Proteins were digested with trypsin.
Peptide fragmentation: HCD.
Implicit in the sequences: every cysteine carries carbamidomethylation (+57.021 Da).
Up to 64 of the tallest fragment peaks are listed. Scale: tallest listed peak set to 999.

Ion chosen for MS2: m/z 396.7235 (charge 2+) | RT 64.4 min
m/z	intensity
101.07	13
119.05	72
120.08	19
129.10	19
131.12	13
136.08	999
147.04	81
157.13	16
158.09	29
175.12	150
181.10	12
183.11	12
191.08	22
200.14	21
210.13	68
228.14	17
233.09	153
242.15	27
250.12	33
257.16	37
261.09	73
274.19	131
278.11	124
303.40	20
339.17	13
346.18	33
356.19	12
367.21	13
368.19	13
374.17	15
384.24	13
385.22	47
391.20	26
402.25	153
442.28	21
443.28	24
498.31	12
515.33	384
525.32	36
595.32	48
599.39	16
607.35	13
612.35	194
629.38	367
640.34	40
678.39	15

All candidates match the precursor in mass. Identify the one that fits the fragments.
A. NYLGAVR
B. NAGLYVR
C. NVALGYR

Pick A, NYLGAVR. The counts of b and y ions that match are 7 for A, 5 for B and 2 for C.

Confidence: 0.99
Ions assigned:
175.12 → y1
274.19 → y2
402.25 → y4
515.33 → y5
678.39 → y6
278.11 → b2
391.20 → b3
158.09 → y1-NH3
257.16 → y2-NH3
384.24 → y4-H2O
385.22 → y4-NH3
498.31 → y5-NH3
261.09 → b2-NH3
374.17 → b3-NH3
250.12 → a2
228.14 → int GAV
242.15 → int LGA
136.08 → imm Y